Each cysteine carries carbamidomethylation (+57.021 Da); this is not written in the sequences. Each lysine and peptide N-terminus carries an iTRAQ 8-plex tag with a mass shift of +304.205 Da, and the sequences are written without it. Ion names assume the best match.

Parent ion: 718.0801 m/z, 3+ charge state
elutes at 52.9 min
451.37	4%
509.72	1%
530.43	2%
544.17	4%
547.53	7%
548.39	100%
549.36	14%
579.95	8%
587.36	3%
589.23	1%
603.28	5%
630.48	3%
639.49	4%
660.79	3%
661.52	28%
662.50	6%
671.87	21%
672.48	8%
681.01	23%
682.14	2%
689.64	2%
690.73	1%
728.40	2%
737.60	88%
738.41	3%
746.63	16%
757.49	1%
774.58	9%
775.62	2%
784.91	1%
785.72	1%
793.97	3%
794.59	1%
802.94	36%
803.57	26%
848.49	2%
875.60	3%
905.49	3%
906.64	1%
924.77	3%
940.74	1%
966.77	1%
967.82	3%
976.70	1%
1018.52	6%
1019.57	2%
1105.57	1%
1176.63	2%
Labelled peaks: 451.37: y1 | 548.39: y2 | 661.52: y3 | 774.58: y4 | 875.60: y5 | 848.49: b5 | 905.49: b6 | 1018.52: b7 | 1105.57: b8 | 1176.63: b9 | 639.49: b10^2+ | 746.63: b12^2+ | 802.94: b13^2+ | 579.95: b9-H2O^2+ | 630.48: b10-H2O^2+ | 681.01: b11-H2O^2+ | 737.60: b12-H2O^2+ | 793.97: b13-H2O^2+ | 549.36: y2 isotope | 662.50: y3 isotope | 775.62: y4 isotope | 906.64: b6 isotope | 1019.57: b7 isotope
Candidate: DAEVEGLSATTLLPK
Estimated confidence: confident, 99%
Other possibilities: nothing close
PTMs: only the fixed ones
Formula: C81[13C]14H162N22[15N]2O31
Matched intensity: 78%
Backbone bonds with an ion: 10 of 14
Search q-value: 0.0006
Residues the ladder does not order: D1-E5

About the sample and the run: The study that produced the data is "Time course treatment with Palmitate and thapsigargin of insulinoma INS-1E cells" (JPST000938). Organism: Rattus rattus. The peptides come from proteins digested with trypsin. How were the spectra acquired? On LTQ Orbitrap Velos, using CID. Fragments were measured at unit resolution, so match them within 0.5 m/z.